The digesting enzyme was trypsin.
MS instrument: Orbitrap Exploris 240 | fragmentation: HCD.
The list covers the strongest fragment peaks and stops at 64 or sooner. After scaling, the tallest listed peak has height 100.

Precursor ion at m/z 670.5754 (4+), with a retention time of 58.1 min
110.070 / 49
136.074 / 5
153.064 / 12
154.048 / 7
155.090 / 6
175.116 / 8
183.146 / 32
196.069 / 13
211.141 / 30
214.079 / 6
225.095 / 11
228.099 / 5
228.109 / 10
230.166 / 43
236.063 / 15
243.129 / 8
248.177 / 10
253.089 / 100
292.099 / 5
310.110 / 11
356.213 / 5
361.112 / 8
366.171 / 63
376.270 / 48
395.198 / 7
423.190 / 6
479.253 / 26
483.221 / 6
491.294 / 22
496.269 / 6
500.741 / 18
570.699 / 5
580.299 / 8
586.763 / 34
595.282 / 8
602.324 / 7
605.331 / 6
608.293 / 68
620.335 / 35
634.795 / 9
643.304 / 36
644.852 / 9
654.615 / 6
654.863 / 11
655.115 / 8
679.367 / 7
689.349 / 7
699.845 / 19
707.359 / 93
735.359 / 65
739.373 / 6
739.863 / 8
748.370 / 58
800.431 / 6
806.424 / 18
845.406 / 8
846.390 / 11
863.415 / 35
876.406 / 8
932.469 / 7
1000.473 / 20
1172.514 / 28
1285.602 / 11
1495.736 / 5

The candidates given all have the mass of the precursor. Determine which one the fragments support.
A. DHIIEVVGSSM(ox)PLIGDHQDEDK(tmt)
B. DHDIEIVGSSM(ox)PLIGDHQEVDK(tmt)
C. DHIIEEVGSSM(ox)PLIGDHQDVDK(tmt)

Option A, DHIIEVVGSSM(ox)PLIGDHQDEDK(tmt). The b and y ions that match come to 18 for A, 3 for B and 6 for C.

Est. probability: 99%
Labelled peaks:
- H immonium, 110.070
- int. PL-CO, 183.146
- int. PL, 211.141
- a2, 225.095
- intact tag, 230.166
- int. IE, 243.129
- b2, 253.089
- int. GDH, 310.110
- int. IIE, 356.213
- b3, 366.171
- y1, 376.270
- int. IGDH, 423.190
- b4, 479.253
- y2, 491.294
- int. PLIGD, 496.269
- y6^2+, 500.741
- a5, 580.299
- y8^2+, 586.763
- y3-H2O, 602.324
- b5, 608.293
- y3, 620.335
- y9-NH3^2+, 634.795
- y9^2+, 643.304
- a6, 679.367
- b6-H2O, 689.349
- y10^2+, 699.845
- b6, 707.359
- y4, 735.359
- y11-NH3^2+, 739.863
- y11^2+, 748.370
- b7, 806.424
- y5-H2O, 845.406
- y5-NH3, 846.390
- y5, 863.415
- b9-H2O, 932.469
- y6, 1000.473
- y8, 1172.514
- y9, 1285.602
- y11, 1495.736